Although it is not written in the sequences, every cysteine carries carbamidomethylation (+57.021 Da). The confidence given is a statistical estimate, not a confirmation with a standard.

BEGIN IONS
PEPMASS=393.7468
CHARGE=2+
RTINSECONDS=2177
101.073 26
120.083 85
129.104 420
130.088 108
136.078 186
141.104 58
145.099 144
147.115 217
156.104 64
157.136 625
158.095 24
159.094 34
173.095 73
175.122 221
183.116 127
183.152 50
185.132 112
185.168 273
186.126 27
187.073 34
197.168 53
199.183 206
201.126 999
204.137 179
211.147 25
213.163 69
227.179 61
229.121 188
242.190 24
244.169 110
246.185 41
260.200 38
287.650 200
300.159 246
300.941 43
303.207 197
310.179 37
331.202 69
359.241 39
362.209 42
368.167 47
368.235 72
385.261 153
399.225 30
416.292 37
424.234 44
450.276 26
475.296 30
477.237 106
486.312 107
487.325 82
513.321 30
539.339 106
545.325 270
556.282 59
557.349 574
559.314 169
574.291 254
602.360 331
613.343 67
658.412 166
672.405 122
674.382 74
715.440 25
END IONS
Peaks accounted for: y1-H2O at 129.104 | y1-NH3 at 130.088 | y1 at 147.115 | a2 at 157.136 | b2 at 185.132 | y2-H2O at 186.126 | y2 at 204.137 | y5++ at 244.169 | b3 at 300.159 | y3 at 303.207 | y4 at 416.292 | y6 at 602.360 | y7 at 715.440
Candidate: AIDAIVGK
Confidence: secure
Formula: C35H63N9O11; Error: +18.2 ppm; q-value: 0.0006; Order not fixed by the main ion series: none

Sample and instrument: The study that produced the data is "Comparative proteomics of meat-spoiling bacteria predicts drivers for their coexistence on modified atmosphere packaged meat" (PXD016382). Experimental condition: material: bacterial cells; medium: meat simulation medium; time: exponential growth phase. Protease used: trypsin. Acquired on Q Exactive HF-X with HCD.